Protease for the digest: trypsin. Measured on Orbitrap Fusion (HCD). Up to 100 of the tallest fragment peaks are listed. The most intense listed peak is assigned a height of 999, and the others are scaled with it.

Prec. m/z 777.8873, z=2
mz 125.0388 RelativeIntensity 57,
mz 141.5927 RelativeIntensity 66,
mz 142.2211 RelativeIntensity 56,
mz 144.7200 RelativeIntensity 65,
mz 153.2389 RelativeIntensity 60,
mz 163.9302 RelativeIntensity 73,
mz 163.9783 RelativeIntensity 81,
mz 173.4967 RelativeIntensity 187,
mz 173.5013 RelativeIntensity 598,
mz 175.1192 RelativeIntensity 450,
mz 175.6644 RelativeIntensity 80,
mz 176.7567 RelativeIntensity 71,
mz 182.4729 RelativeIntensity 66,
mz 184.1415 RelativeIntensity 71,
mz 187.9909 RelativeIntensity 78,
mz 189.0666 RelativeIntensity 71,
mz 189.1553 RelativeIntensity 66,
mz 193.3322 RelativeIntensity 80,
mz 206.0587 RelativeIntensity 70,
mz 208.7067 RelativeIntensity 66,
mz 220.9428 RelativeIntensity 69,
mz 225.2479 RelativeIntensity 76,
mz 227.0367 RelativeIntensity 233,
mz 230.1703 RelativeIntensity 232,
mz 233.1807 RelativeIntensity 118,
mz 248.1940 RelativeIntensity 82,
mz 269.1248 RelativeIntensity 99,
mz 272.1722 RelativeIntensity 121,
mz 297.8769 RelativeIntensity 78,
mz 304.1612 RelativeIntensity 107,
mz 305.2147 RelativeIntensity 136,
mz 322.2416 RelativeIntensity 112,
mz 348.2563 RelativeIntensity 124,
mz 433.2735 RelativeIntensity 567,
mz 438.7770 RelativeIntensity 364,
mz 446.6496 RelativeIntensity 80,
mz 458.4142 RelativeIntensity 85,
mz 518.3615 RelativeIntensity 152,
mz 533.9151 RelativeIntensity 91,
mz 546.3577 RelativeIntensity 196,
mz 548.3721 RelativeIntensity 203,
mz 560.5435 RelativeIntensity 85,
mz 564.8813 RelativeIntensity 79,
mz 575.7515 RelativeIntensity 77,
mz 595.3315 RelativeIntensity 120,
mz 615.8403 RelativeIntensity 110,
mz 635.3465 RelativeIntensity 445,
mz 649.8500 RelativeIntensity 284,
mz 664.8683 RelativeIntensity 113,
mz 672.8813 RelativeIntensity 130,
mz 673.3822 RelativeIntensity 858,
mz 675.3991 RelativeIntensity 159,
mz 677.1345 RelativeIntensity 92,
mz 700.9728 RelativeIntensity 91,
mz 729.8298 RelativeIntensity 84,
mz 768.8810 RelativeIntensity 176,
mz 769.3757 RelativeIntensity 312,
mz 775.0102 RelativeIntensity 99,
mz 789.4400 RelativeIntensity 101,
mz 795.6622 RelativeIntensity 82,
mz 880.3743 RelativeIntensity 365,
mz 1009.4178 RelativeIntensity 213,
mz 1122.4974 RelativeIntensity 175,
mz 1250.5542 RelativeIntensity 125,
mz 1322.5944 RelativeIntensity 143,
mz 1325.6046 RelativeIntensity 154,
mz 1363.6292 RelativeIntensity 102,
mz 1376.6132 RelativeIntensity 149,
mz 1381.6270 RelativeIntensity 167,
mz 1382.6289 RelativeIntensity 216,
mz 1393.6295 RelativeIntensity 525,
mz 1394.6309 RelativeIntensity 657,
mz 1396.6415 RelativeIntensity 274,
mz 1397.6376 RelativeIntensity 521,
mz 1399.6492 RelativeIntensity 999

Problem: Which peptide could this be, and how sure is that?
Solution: [+304.2071]-QLENGGSSSSER, 99%

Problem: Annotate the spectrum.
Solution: 175.1192 (y1) | 304.1612 (y2) | 880.3743 (y9) | 1009.4178 (y10) | 1122.4974 (y11) | 433.2735 (b1) | 546.3577 (b2) | 675.3991 (b3) | 789.4400 (b4) | 1363.6292 (b11-NH3) | 518.3615 (a2) | 768.8810 (precursor-H2O 2+) | 769.3757 (precursor-NH3 2+) | 305.2147 (cleaved tag)

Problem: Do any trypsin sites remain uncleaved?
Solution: No.

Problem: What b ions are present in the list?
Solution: b1, b2, b3 and b4.

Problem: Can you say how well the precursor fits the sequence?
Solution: That is an error of -0.4 ppm, since the calculated m/z is 777.8876.

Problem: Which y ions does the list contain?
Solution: y1, y2, y9, y10 and y11.